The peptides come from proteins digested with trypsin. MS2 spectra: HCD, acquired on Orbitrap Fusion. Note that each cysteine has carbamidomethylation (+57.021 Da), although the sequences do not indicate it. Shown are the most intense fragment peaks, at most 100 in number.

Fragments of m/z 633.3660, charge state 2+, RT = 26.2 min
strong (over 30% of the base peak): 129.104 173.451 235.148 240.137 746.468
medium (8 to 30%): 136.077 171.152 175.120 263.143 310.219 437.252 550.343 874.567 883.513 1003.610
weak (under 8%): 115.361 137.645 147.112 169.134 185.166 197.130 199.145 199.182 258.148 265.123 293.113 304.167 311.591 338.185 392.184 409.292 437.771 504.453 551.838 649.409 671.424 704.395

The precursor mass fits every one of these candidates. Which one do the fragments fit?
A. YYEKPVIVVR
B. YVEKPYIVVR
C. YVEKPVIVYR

Answer: C, YVEKPVIVYR. How many b and y ions does each candidate match? 2 for A, 9 for B and 12 for C.

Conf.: 99%
What each peak is: 175.120 (y1) | 338.185 (y2) | 437.252 (y3) | 550.343 (y4) | 649.409 (y5) | 746.468 (y6) | 874.567 (y7) | 437.771 (y7 2+) | 1003.610 (y8) | 551.838 (y9 2+) | 263.143 (b2) | 392.184 (b3) | 235.148 (a2) | 169.134 (int. PV-CO) | 197.130 (int. PV) | 240.137 (int. EK-H2O) | 258.148 (int. EK) | 136.077 (imm Y)